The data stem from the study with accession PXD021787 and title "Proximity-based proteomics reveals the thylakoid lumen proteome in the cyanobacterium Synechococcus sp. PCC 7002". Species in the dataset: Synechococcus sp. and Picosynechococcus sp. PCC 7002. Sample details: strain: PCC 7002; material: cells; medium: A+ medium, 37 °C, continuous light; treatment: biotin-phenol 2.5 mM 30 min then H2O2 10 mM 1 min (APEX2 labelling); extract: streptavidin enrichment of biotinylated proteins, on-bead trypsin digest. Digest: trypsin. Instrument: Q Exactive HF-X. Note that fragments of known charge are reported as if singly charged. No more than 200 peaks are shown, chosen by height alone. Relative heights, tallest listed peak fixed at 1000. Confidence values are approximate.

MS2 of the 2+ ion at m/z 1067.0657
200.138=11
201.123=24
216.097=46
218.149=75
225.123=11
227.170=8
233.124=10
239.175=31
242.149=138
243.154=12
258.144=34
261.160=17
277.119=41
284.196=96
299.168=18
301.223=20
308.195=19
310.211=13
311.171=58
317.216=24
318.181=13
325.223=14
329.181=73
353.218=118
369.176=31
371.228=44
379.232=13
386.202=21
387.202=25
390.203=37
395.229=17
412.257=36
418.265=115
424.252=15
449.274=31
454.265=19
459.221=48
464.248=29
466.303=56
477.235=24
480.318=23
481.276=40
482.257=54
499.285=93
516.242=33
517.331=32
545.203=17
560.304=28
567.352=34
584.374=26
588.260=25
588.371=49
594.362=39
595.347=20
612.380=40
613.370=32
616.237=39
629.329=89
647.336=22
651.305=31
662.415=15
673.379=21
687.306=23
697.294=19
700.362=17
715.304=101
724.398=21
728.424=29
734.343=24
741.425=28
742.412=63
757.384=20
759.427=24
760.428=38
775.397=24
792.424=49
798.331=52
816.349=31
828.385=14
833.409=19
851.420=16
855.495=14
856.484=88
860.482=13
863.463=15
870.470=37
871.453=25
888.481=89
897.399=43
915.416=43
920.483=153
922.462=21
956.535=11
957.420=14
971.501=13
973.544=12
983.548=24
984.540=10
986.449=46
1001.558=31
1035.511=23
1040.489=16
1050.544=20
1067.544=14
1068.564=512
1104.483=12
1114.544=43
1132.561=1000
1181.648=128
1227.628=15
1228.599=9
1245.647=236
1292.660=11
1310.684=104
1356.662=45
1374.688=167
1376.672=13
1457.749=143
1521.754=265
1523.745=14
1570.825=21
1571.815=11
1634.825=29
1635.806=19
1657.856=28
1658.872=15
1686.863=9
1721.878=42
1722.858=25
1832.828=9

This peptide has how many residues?
It has 21 residues.

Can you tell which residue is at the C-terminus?
Lysine, i.e. K.

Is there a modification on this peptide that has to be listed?
Yes. Modification list: oxidation on M15.

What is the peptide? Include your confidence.
GLIQSLFELPDGAGM(ox)AVTVAK - very high

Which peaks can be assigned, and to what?
1132.561 y12
1068.564 y12-CH4SO
1521.754 y15
1245.647 y13
1374.688 y14
920.483 y10
1457.749 y15-CH4SO
242.149 internal-IQ
1181.648 y13-CH4SO
418.265 y4
1310.684 y14-CH4SO
284.196 b3
499.285 b5
888.481 b8
856.484 y10-CH4SO
218.149 y2
329.181 internal-IQS
742.412 b7-NH3
311.171 internal-IQS-H2O
482.257 b5-NH3
792.424 y8
588.371 y6
216.097 internal-QS
1356.662 y14-H2O
371.228 internal-AVTV
1114.544 y12-H2O
1721.878 y17
277.119 internal-FE
481.276 b5-H2O
594.362 b6-H2O
870.470 b8-H2O
390.203 internal-LFE
412.257 b4
517.331 y5
1001.558 b9
1634.825 y16
728.424 y8-CH4SO
741.425 b7-H2O
871.453 b8-NH3
477.235 internal-SLFE
983.548 b9-H2O
201.123 y2-NH3
775.397 y8-NH3
317.216 y3
1035.511 y11
595.347 b6-NH3
261.160 internal-LF
545.203 internal-PDGAGM(ox)
395.229 b4-NH3
863.463 y9
1227.628 y13-H2O
860.482 a8
243.154 internal-IQ M+1
200.138 y2-H2O
984.540 b9-NH3

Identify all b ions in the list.
b3, b4, b5, b8 and b9.

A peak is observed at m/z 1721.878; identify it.
The ion observed at m/z 1721.878 is y17. It represents the last 17 residues (SLFELPDGAGMAVTVAK), charge 1+.

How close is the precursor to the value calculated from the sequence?
Error -0.9 ppm vs. calculated m/z 1067.0666.